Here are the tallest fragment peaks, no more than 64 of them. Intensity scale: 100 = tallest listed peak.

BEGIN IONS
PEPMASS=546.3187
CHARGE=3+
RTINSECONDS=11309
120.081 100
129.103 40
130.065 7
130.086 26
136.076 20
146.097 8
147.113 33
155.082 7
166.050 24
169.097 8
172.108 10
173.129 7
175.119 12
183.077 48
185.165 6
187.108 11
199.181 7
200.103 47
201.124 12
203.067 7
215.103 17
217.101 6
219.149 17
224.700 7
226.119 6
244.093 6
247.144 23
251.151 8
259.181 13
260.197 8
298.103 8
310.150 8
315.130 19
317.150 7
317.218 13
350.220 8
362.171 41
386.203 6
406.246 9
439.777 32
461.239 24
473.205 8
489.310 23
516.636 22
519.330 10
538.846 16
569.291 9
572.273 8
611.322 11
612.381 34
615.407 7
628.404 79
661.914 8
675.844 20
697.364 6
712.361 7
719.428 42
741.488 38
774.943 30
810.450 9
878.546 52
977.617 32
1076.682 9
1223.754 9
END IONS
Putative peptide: AQDVFVVHLPTIGIK (99%)
Modifications: none
Formula: C77H125N19O20
Explained intensity: 75%
Bond coverage: 11 of 14
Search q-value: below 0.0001
Measured neutral mass: 1635.934 Da
Residues whose order the peaks leave open: A1-Q2, P10-I12
Assignments: 120.081: F immonium, 129.103: y1-H2O+, 130.086: y1-NH3+, 147.113: y1+, 172.108: a2+, 183.077: b2-NH3+, 187.108: internal DV-CO, 200.103: b2+, 215.103: internal DV, 219.149: internal VF-CO, 244.093: internal QD, 247.144: internal VF, 251.151: internal HL, 260.197: y2+, 298.103: b3-NH3+, 315.130: b3+, 317.218: y3+, 350.220: internal VHL, 362.171: internal DVF, 439.777: y8++, 461.239: internal DVFV, 489.310: y9++, 538.846: y10++, 612.381: y11++, 628.404: y6+, 661.914: y12++, 719.428: y13++, 741.488: y7+, 774.943: y14-NH3++, 878.546: y8+, 977.617: y9+, 1076.682: y10+, 1223.754: y11+

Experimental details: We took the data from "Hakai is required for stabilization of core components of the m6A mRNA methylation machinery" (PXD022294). The analysed material came from Drosophila melanogaster. Conditions of this sample: strain: S2R+; material: cells; genotype: control knockdown (lacZ dsRNA). The sample was digested using trypsin. Fragmentation: HCD; instrument: Q Exactive Plus.